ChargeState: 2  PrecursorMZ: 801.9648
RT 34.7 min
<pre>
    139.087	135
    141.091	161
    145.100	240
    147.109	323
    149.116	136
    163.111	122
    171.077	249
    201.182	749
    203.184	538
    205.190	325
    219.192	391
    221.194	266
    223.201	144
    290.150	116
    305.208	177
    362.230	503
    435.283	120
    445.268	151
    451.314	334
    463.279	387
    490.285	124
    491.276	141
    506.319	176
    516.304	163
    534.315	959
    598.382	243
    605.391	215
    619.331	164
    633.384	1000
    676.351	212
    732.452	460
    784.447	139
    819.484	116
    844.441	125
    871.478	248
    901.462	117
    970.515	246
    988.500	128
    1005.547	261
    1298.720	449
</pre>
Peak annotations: 451.314 y_1 +K(itraq8), 598.382 y_2 +F, 784.447 y_4 +GE, 871.478 y_5 +S, 362.230 b_1 +(itraq8)-G, 463.279 b_2 +T, 534.315 b_3 +A, 633.384 b_4 +V, 732.452 b_5 +V, 819.484 b_6 +S, 1005.547 b_8 +GE, 445.268 b_2-H2O, 516.304 b_3-H2O, 435.283 a_2, 506.319 a_3, 605.391 a_4
Proposed peptides:
* (itraq8)-GTAVVSGEFK(itraq8) (confident, 99%)

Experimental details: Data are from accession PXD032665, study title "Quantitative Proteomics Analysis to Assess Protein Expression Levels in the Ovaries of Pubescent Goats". Sample source (organism): Capra hircus. Sample details: strain: Anhui white goat; material: ovary; itraq mix: prepubertal and pubertal ovaries. The proteins underwent trypsin digestion. The peptides were measured on Q Exactive HF.